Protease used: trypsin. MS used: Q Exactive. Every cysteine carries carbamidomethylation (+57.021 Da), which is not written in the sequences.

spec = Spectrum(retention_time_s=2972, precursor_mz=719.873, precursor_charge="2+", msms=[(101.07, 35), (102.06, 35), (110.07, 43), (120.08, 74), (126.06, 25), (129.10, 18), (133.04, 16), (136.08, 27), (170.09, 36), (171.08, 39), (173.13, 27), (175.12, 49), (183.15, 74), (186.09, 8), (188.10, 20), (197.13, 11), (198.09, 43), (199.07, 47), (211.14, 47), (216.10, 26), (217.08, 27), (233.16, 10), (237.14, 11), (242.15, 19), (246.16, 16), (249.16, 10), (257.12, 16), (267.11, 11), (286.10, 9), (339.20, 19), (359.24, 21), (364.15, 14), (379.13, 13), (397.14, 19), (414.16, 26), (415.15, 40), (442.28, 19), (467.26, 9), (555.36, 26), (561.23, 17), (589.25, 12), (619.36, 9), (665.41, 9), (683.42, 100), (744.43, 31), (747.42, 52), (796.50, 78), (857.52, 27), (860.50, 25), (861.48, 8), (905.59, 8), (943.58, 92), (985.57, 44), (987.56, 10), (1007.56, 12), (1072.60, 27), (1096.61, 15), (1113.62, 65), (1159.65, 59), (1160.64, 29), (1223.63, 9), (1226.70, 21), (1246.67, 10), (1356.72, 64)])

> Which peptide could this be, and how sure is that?
  QSSEFIQLM[+15.9949]LAR [confident]

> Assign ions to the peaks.
a1 at 101.07, Imm-E at 102.06, Imm-F at 120.08, y1 at 175.12, a2 at 188.10, b2-H2O at 198.09, b2-NH3 at 199.07, b2 at 216.10, y2 at 246.16, b3-NH3 at 286.10, y3 at 359.24, int(SEF) at 364.15, b4-H2O at 414.16, b4-NH3 at 415.15, y4-CH4SO at 442.28, y5-CH4SO at 555.36, b5-H2O at 561.23, y5 at 619.36, y6-CH4SO at 683.42, y6 at 747.42, y7-CH4SO at 796.50, y7 at 860.50, y8-CH4SO at 943.58, y8 at 1007.56, y10-CH4SO at 1159.65, y10 at 1223.63

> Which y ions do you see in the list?
y1, y2, y3, y5, y6, y7, y8 and y10.

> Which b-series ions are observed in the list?
b2.